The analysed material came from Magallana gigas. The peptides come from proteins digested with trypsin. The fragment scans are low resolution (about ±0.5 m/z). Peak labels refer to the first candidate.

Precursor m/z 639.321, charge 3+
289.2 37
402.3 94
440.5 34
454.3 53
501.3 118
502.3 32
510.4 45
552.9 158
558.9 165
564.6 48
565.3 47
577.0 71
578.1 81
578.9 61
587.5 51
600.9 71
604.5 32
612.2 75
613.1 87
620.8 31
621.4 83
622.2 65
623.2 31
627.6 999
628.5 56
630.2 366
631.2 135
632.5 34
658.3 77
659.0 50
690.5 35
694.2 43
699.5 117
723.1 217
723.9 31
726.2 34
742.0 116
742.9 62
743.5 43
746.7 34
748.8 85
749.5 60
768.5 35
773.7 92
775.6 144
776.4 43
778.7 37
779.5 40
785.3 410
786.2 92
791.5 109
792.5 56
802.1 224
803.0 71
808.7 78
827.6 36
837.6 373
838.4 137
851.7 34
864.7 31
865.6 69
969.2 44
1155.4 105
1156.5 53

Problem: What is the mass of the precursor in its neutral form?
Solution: 1914.941 Da, from (m/z − 1.00728) × 3.

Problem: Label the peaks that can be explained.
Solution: 289.2 [y2], 402.3 [y3], 454.3 [b5-H2O], 501.3 [y4], 502.3 [y4+i], 558.9 [y14³⁺], 587.5 [b10²⁺], 600.9 [y9²⁺], 630.2 [y5], 631.2 [y5+i], 699.5 [b12-H2O²⁺], 723.1 [y11²⁺], 743.5 [y6], 748.8 [b13-H2O²⁺], 773.7 [y12²⁺], 802.1 [y13²⁺], 837.6 [y14²⁺], 1155.4 [b10-H2O], 1156.5 [b10-H2O+i]

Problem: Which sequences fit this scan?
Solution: EIAGTEDDRWLEVLNR
Confidence in the match: firm

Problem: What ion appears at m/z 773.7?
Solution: The peak at m/z 773.7 is y12²⁺: the last 12 residues (TEDDRWLEVLNR), charge 2+.